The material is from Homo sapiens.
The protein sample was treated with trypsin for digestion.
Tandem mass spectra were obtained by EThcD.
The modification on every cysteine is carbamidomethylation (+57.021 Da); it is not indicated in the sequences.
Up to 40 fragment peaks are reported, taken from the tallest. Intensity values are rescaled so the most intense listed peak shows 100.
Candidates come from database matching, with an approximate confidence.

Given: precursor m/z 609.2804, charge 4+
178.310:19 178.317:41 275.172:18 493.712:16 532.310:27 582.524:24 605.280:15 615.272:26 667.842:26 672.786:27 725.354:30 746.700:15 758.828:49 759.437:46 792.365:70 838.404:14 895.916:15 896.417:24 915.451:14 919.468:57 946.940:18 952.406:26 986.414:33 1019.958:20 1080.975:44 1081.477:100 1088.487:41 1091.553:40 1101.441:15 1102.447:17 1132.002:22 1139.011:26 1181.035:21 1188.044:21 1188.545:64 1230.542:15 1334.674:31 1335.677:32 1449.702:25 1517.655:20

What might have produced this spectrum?
VGTTVGQVCATDKDEPDTM[+15.9949]HTR - 0.99

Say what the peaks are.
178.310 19 none
178.317 41 none
275.172 18 c3
493.712 16 z8++
532.310 27 c6
582.524 24 none
605.280 15 none
615.272 26 z10++
667.842 26 c13++
672.786 27 z11++
725.354 30 c14++
746.700 15 none
758.828 49 z13++
759.437 46 c8
792.365 70 none
838.404 14 c16++
895.916 15 c17++
896.417 24 c17++ isotope
915.451 14 none
919.468 57 c9
946.940 18 none
952.406 26 z16++
986.414 33 z8
1019.958 20 c19++
1080.975 44 z19++
1081.477 100 z19++ isotope
1088.487 41 c20++
1091.553 40 c11
1101.441 15 z9
1102.447 17 z9+H
1132.002 22 none
1139.011 26 c21++
1181.035 21 none
1188.044 21 none
1188.545 64 none
1230.542 15 z10+H
1334.674 31 c13
1335.677 32 c13 isotope
1449.702 25 c14
1517.655 20 z13+H

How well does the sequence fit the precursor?
Referenced to the computed m/z of 609.2798, the error is +1.0 ppm.

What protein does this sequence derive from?
Desmocollin-2 (DSC2, Q02487), residues 258 to 279.